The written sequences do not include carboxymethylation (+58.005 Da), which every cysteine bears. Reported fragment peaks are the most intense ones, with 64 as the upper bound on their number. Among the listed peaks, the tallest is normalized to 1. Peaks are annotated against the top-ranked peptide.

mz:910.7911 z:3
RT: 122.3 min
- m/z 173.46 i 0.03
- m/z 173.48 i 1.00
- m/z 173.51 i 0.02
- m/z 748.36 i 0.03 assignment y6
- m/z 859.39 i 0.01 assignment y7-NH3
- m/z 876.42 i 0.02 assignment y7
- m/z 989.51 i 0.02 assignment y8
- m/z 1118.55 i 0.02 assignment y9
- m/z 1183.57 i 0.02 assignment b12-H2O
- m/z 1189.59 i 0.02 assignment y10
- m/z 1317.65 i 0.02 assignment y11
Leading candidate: VSTDQAAAEQLSLVQAELQSQWEAK [fairly high]
Calculated mass: 2729.3508 Da | Bond coverage: 6 of 24 | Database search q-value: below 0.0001 | Measured neutral mass: 2729.351 Da

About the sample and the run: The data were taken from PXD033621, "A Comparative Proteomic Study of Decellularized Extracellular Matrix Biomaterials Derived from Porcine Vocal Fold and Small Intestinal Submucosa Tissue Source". Material from Sus scrofa was analysed. Sample details: material: vocal fold; treatment: decellularized. The protein sample was treated with trypsin for digestion. Instrument | Orbitrap Fusion.